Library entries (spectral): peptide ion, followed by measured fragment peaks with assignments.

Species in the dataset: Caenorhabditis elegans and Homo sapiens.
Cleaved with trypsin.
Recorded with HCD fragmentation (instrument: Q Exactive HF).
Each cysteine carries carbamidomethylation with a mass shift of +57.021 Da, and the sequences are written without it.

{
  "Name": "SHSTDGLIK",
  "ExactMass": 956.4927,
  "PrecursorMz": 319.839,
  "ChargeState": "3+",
  "peaks": [[86.0971,100,"immonium L/I"],[147.1129,60,"y1"],[130.0866,33,"y1-NH3"],[129.1026,33,"y1-H2O"],[72.0815,31],[225.0983,30,"b2"],[260.1972,27,"y2"],[284.1863,22],[84.0815,20,"immonium K-NH3"],[118.0866,19],[361.2195,16],[217.1547,16],[162.0764,15],[175.1192,14],[244.1659,13],[136.0759,12],[143.1181,12,"internal GL-CO"],[262.1504,11],[110.0718,11,"immonium H"],[237.1228,9],[185.1650,9],[88.0401,9,"immonium D"],[193.0952,8],[123.1174,8],[202.1064,8],[74.0609,7,"y1++"],[116.0821,7],[326.6568,7],[395.1698,7,"b4-H2O"],[70.0658,6],[184.0907,6],[208.0721,6],[430.3011,6,"y4"],[393.2084,5],[197.1034,5,"a2"],[312.1314,5,"b3"],[127.0867,5],[145.0497,5],[159.1132,5],[171.1128,5,"internal GL"],[375.2055,5],[187.1078,5],[242.1861,5,"y2-H2O"],[317.1578,5],[88.0510,4],[128.0944,4],[104.0711,4],[173.1281,4],[199.0957,4],[112.0872,4],[270.1146,4],[114.0554,4],[210.0560,3],[84.0450,3],[567.2192,3,"b6-H2O"],[120.0808,3],[156.0896,3],[377.1560,3],[73.0642,3],[226.1550,3],[161.0917,3],[199.1807,3],[172.0712,3],[87.0558,3]]
}
Assignment confidence: very strong, 99%

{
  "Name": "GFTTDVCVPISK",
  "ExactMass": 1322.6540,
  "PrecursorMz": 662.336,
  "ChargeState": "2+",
  "peaks": [[444.2819,100,"y4"],[120.0811,80,"immonium F"],[136.0759,68],[177.1024,60,"a2"],[278.1137,57],[185.0922,41],[234.1449,41,"y2"],[205.0974,34,"b2"],[147.1129,32,"y1"],[129.1024,31,"y1-H2O"],[110.0717,26],[183.1495,23],[398.2028,22],[201.1237,22],[703.3796,20,"y6"],[130.0866,19,"y1-NH3"],[175.1209,19],[211.1443,18],[827.4766,18],[917.4791,17,"y8"],[430.2305,16],[332.1599,16],[187.1079,15],[497.2730,15],[284.1606,15],[714.3890,15],[173.1284,14],[1040.5875,14],[947.5653,14],[157.0970,14],[473.2466,14],[169.0974,13],[217.0817,12],[185.1652,12],[306.1453,12,"b3"],[1009.5375,11],[189.0878,11],[187.1441,11],[192.1022,11],[261.0902,11],[802.4548,11,"y7"],[102.0554,10],[233.1290,10],[505.2717,10],[445.2339,10],[601.3107,9],[298.1759,9,"internal PIS"],[261.1233,9],[390.2359,9],[1018.5221,9,"y9"],[260.1060,8],[101.0715,8],[237.1228,8],[141.1024,8],[318.1307,8,"internal TTD"],[543.3528,8,"y5"],[197.1288,8],[152.0701,8],[203.1020,8],[288.1345,8,"b3-H2O"],[256.1656,8],[284.1238,7],[215.1386,7],[300.1187,7,"internal TTD-H2O"]]
}
Assignment confidence: very strong, 99%

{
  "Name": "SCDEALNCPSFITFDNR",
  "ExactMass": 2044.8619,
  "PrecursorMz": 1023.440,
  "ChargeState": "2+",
  "peaks": [[1096.5446,100,"y9"],[289.1616,68,"y2"],[1370.6156,64,"y11"],[1256.5693,50,"y10"],[652.3079,40,"y5"],[1483.7046,33,"y12"],[363.0967,33,"b3"],[245.0770,27],[316.1109,26],[248.0700,25,"b2"],[601.2645,23],[415.1979,22],[563.1741,19,"b5"],[1362.6842,19],[1554.7266,19,"y13"],[358.1656,18],[175.1198,18,"y1"],[1491.7151,15],[765.3914,15,"y6"],[545.1666,14,"b5-H2O"],[492.1393,13,"b4"],[912.4537,12,"y7"],[387.2012,12],[210.0575,12],[272.0863,11],[1590.7728,11],[404.1899,11,"y3"],[551.2596,11,"y4"],[1353.5681,10,"y11-NH3"],[457.2304,10],[1484.6818,10],[310.1771,10],[152.0566,10],[147.1127,10],[999.4895,9,"y8"],[199.1810,9],[472.2516,9],[474.1299,8,"b4-H2O"],[276.0639,8,"internal CD"],[405.1053,8,"internal CDE"],[312.0498,8],[676.2625,8,"b6"],[1798.8135,7,"y15"],[977.5131,7],[486.2344,7],[950.3145,7],[201.1228,7],[233.1298,7],[603.3189,7],[173.1283,7],[1096.2958,7],[201.0865,7,"internal EA"],[261.1253,6],[538.2883,6],[423.2599,6],[274.0860,6],[476.1428,6,"internal CDEA"],[1239.5468,6,"y10-NH3"],[631.2426,6],[343.1580,6],[185.1636,6],[275.0806,5,"internal NC"],[227.1752,5],[464.1422,5,"a4"]]
}
Assignment confidence: very strong, 99%

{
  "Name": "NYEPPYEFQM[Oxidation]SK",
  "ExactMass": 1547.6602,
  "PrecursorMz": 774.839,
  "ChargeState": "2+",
  "peaks": [[250.1189,100,"a2"],[571.7642,76,"y9++"],[278.1137,70,"b2"],[1078.5211,65,"y9-CH4SO"],[1142.5214,54,"y9"],[407.1566,47,"b3"],[539.7653,46,"y9-CH4SO++"],[136.0759,45,"immonium Y"],[261.0877,44,"b2-NH3"],[757.3917,42],[758.3709,41],[175.1193,38],[129.1025,33,"y1-H2O"],[147.1129,31,"y1"],[242.0771,31],[530.2631,29],[1045.4701,25,"y8"],[981.4686,24,"y8-CH4SO"],[110.0718,23],[523.2364,23,"y8++"],[756.4104,21],[130.0868,18,"y1-NH3"],[656.3097,17,"y5"],[233.0922,16],[288.2031,15],[234.1458,15,"y2"],[548.2659,14],[233.1289,14,"internal PY-CO"],[454.1933,13],[120.0813,12,"immonium F"],[420.2091,12],[390.1219,12],[487.2192,12,"internal YEPP"],[284.1600,12],[491.2331,11,"y4-H2O"],[199.1807,11],[785.3503,11,"y6"],[226.1186,11],[305.1830,11],[459.2250,11],[948.4155,11,"y7"],[762.3479,11,"internal PPYEFQ"],[372.1180,10],[629.3358,10],[199.1086,10],[592.3107,10,"y5-CH4SO"],[381.1788,9,"y3"],[721.3530,9,"y6-CH4SO"],[244.0935,9],[146.0605,9],[197.1291,8],[191.0816,8],[181.0972,8],[509.2386,8,"y4"],[218.1497,8],[389.1476,8,"b3-H2O"],[261.1236,8,"internal PY"],[228.1350,8],[209.0923,7],[884.4215,7,"y7-CH4SO"],[201.1242,7],[293.1141,7,"internal YE"],[531.2467,7],[348.1205,7]]
}
Assignment confidence: very strong, 99%